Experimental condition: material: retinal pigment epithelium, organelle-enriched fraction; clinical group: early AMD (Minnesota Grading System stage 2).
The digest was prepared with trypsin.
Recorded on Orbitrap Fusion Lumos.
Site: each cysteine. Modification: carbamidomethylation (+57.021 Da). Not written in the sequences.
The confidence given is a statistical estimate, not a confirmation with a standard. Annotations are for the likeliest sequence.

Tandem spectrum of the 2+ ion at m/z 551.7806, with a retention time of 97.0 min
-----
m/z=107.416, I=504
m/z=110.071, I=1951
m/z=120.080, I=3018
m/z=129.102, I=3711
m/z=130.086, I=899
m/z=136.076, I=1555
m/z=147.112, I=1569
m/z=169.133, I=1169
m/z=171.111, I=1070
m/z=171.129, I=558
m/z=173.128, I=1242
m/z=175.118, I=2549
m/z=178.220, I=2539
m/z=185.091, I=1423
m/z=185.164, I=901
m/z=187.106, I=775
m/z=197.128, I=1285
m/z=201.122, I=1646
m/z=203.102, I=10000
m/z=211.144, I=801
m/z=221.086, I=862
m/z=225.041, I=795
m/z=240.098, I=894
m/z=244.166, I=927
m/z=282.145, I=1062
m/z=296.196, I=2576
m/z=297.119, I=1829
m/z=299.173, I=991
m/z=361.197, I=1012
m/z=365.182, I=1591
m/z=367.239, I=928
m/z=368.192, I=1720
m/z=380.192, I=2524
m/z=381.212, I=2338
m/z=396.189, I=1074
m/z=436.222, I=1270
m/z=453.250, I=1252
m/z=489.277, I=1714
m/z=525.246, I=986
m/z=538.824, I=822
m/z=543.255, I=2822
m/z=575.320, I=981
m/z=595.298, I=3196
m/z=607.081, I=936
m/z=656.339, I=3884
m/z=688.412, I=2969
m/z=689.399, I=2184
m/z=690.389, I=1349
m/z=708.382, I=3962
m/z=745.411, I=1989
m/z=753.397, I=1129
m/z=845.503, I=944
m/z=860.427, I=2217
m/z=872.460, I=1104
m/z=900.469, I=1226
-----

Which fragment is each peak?
203.102 is y(2); 860.427 is y(7); 380.192 is b(3); 543.255 is b(4); 656.339 is b(5); 753.397 is b(6); 900.469 is b(7); 185.091 is y(2)-H2O; 525.246 is b(4)-H2O; 368.192 is b(6)-H2O++; 872.460 is a(7); 110.071 is imm(H); 120.080 is imm(F); 136.076 is imm(Y)

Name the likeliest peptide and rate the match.
ELHYLPFPS (prob. 0.99)

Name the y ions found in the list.
y2 and y7.

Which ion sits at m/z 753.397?
m/z 753.397 is due to b(6), that is, the first 6 residues (ELHYLP), charge 1+.

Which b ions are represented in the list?
b3, b4, b5, b6 and b7.

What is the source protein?
Melanoregulin (MREG, Q8N565), residues 205 to 213.